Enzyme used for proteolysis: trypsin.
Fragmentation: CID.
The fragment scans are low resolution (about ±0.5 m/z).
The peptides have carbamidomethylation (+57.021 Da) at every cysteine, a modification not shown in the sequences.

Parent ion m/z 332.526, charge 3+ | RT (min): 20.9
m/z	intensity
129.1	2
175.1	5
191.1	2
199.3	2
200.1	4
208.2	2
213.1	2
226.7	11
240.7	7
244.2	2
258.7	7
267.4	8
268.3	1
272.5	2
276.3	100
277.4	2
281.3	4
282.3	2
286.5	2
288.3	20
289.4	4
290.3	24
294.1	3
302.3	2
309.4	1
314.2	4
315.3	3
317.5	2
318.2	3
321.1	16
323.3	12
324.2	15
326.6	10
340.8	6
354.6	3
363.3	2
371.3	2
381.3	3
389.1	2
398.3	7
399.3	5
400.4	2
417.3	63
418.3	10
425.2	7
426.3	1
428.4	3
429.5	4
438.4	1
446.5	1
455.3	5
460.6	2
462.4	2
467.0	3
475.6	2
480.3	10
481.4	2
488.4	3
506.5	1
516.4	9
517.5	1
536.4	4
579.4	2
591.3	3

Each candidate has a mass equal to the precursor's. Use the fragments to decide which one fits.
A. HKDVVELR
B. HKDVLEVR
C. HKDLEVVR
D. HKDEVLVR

HKDVVELR, labeled A. Matched ions (b and y): 13 for A, 8 for B, 4 for C and 4 for D.

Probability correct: 99%
Peak identities: 175.1 is y1; 240.7 is b4²⁺; 258.7 is y4²⁺; 288.3 is y2; 290.3 is b5²⁺; 326.6 is parent-H2O³⁺; 381.3 is b3; 417.3 is y3; 418.3 is y3+i; 480.3 is b4; 481.4 is b4+i; 516.4 is y4; 517.5 is y4+i